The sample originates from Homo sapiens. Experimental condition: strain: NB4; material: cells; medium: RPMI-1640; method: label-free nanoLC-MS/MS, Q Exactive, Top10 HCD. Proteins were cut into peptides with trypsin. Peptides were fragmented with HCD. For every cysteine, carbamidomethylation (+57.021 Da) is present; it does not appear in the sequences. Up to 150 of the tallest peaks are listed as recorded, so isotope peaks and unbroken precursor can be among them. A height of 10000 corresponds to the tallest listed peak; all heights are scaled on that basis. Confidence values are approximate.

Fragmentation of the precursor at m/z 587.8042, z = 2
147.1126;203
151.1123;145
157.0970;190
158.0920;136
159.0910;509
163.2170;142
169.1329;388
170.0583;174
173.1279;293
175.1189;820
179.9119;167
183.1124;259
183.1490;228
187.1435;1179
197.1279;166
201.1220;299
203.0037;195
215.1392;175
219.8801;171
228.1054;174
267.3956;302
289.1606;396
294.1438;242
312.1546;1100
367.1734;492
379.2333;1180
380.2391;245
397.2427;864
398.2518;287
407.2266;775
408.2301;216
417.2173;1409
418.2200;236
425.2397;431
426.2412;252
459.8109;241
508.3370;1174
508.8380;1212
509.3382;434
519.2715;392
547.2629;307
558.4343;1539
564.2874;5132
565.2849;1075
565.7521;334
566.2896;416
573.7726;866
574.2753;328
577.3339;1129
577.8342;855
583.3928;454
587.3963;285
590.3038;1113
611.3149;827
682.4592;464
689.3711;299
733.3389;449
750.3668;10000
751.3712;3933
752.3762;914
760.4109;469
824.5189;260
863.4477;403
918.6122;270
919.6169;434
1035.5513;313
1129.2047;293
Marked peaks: 175.1189 y1; 289.1606 y2; 417.2173 y3; 564.2874 y4; 750.3668 y5; 863.4477 y6; 312.1546 b3; 425.2397 b4; 611.3149 b5; 158.0920 y1-NH3; 547.2629 y4-NH3; 733.3389 y5-NH3; 367.1734 y5-NH3++; 294.1438 b3-H2O; 407.2266 b4-H2O; 183.1124 a2; 397.2427 a4; 173.1279 internal VT-CO; 187.1435 internal TI-CO; 197.1279 internal TI-H2O; 201.1220 internal VT; 215.1392 internal TI; 159.0910 W immonium; 408.2301 b4-H2O M+1; 418.2200 y3 M+1; 426.2412 b4 M+1; 751.3712 y5 M+1; 752.3762 y5 M+2
ID: [-17.0265]-QVTIWFQNR
Confidence: secure
Theoretical neutral mass: 1173.5931 Da
Precursor error: +0.6 ppm
Cleavages seen: 6 of 8
Residues whose order the peaks leave open: Q1-T3